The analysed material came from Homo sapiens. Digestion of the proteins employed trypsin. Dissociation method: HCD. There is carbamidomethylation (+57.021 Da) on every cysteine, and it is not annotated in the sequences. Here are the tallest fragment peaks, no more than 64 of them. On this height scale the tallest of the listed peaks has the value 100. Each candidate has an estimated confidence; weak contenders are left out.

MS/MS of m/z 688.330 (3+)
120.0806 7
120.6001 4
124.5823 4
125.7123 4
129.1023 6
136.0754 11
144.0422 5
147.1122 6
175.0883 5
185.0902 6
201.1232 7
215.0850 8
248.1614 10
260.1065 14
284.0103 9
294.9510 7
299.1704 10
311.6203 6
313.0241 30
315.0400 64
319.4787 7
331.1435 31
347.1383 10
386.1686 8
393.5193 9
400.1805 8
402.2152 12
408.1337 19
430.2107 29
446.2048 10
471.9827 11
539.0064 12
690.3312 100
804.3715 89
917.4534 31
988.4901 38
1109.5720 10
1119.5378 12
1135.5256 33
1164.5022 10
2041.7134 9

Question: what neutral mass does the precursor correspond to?
Neutral mass: 2061.968 Da; formula: (m/z − 1.00728) × 3.

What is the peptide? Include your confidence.
GAMAVIDGNVM(ox)AINPSEETK, very strong, 99%

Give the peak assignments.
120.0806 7 ?
120.6001 4 ?
124.5823 4 y2++
125.7123 4 ?
129.1023 6 y1-H2O
136.0754 11 ?
144.0422 5 ?
147.1122 6 y1
175.0883 5 ?
185.0902 6 internal PS
201.1232 7 ?
215.0850 8 ?
248.1614 10 y2
260.1065 14 b3
284.0103 9 ?
294.9510 7 ?
299.1704 10 internal AIN
311.6203 6 ?
313.0241 30 ?
315.0400 64 ?
319.4787 7 ?
331.1435 31 b4
347.1383 10 ?
386.1686 8 internal DGNV
393.5193 9 ?
400.1805 8 internal IDGN
402.2152 12 a5
408.1337 19 ?
430.2107 29 b5
446.2048 10 internal M(ox)AIN
471.9827 11 ?
539.0064 12 ?
690.3312 100 y6
804.3715 89 y7
917.4534 31 y8
988.4901 38 y9
1109.5720 10 ?
1119.5378 12 ?
1135.5256 33 y10
1164.5022 10 ?
2041.7134 9 ?

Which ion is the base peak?
You are looking at y6 at m/z 690.3312, which corresponds to the last 6 residues (PSEETK), charge 1+.